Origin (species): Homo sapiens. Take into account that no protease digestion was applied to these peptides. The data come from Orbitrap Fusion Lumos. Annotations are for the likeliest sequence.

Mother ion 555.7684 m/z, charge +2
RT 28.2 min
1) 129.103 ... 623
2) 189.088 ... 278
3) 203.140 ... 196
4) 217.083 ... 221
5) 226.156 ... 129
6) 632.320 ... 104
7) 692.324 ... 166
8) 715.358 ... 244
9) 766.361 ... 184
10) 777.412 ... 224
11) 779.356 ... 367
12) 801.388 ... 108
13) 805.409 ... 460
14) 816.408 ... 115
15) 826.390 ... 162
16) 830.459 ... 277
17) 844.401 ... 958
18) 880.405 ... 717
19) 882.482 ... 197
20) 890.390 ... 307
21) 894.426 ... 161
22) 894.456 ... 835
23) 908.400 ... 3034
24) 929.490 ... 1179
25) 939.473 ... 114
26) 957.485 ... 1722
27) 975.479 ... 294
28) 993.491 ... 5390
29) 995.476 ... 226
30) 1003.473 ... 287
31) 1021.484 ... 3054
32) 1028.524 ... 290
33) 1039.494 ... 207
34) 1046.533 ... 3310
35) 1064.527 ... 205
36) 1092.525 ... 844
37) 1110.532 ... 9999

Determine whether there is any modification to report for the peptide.
Affirmative: oxidation on M6.

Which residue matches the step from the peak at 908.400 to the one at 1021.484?
The separation is 113.084, consistent with leucine or isoleucine (L/I) at residue mass 113.084.

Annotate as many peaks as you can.
* 203.14 = y2 +IA
* 766.36 = y6
* 894.46 = y7 +K
* 217.08 = b2 +SE
* 632.32 = b5 +KRM
* 779.36 = b6 +M(ox)
* 908.40 = b7 +E
* 1021.48 = b8 +I
* 830.46 = y7-CH4SO
* 715.36 = b6-CH4SO
* 844.40 = b7-CH4SO
* 890.39 = b7-H2O
* 957.49 = b8-CH4SO
* 1003.47 = b8-H2O
* 189.09 = a2
* 880.41 = a7
* 993.49 = a8
* 1110.53 = precursor

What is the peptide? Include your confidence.
SEKRMM(ox)EIA
Est. probability: 95%
Other contenders: SEKRM(ox)MEIA (5%)
These differ only in where the modification sits.